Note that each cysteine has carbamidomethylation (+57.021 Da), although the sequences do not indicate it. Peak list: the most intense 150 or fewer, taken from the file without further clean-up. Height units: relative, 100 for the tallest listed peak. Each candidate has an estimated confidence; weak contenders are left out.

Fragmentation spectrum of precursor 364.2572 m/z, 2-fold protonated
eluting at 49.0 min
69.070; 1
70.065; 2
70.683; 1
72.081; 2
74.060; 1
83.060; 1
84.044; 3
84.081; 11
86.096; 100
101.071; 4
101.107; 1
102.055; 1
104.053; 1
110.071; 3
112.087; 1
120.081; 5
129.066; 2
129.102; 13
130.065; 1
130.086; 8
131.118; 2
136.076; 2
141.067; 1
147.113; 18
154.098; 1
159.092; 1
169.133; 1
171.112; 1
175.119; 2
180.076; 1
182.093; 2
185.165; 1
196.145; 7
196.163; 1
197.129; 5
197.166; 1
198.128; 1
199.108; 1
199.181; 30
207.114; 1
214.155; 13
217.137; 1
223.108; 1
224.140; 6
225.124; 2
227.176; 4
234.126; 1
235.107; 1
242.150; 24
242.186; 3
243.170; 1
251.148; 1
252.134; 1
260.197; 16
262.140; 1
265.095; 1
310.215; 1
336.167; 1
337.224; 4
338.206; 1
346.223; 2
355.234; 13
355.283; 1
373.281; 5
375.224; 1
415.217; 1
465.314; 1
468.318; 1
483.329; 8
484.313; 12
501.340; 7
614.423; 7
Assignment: LAGLLLK
Assignment confidence: 95%
Next best: none in contention
Mods: none | Formula: C35H66N8O8 | Calculated monoisotopic mass: 726.5004 Da | Precursor mass error: -0.7 ppm | Matched intensity: 76% | Cleavages seen: 5 of 6 | Protein match: Trehalose-phosphatase (TGME49_297720, S8FBG9) | Taxon: Toxoplasma gondii | Measured neutral mass: 726.500 Da | Order taken from the database: A2-G3
What each peak is:
84.081	K-NH3 immonium
86.096	L/I immonium
101.071	internal-AG-CO
101.107	K immonium
129.066	internal-AG
129.102	y1-H2O
130.086	y1-NH3
147.113	y1
171.112	internal-GL
199.181	internal-LL-CO
214.155	a3
224.140	b3-H2O
227.176	internal-LL
242.150	b3
242.186	y2-H2O
243.170	y2-NH3
260.197	y2
337.224	b4-H2O
355.234	b4
373.281	y3
468.318	b5
614.423	y6

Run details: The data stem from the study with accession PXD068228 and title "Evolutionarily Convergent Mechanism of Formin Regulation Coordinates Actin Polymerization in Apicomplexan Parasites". The sample derives from Toxoplasma gondii ME49. Conditions of this sample: strain: ME49; extract: in-gel tryptic digest. Enzymatic digestion was performed using trypsin. What were the spectra measured on? Orbitrap Eclipse.